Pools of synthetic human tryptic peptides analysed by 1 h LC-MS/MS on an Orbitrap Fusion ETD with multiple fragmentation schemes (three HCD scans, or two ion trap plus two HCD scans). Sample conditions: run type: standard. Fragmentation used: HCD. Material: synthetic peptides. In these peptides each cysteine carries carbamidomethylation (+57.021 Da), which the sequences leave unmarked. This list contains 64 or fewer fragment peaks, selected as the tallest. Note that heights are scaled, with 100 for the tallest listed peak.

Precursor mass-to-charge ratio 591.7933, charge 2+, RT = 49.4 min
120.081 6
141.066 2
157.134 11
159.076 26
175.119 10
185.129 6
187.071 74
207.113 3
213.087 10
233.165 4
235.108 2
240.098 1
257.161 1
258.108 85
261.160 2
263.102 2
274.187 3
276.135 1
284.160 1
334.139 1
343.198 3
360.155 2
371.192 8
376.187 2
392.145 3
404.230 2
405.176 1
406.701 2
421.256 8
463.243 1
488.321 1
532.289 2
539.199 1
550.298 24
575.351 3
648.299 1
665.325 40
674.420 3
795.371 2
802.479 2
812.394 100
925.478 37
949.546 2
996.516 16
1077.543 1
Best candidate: DAALFDEFVR, probability 99%
Modified residues: none | Elemental formula: C54H79N13O17 | Calculated monoisotopic mass: 1181.5717 Da | Precursor error: +0.3 ppm | Explained intensity: 93% | Bond coverage: 8 of 9 | Stretches of unproven order: D1-A2
Explained peaks:
175.119 y1
274.187 y2
421.256 y3
550.298 y4
665.325 y5
812.394 y6
406.701 y6(2+)
925.478 y7
463.243 y7(2+)
996.516 y8
187.071 b2
258.108 b3
371.192 b4
257.161 y2-NH3
404.230 y3-NH3
532.289 y4-H2O
648.299 y5-NH3
795.371 y6-NH3
240.098 b3-H2O
159.076 a2
343.198 a4
157.134 int. AL-CO
185.129 int. AL
233.165 int. LF-CO
235.108 int. FD-CO
261.160 int. LF
263.102 int. FD
376.187 int. LFD
392.145 int. FDE
120.081 F immonium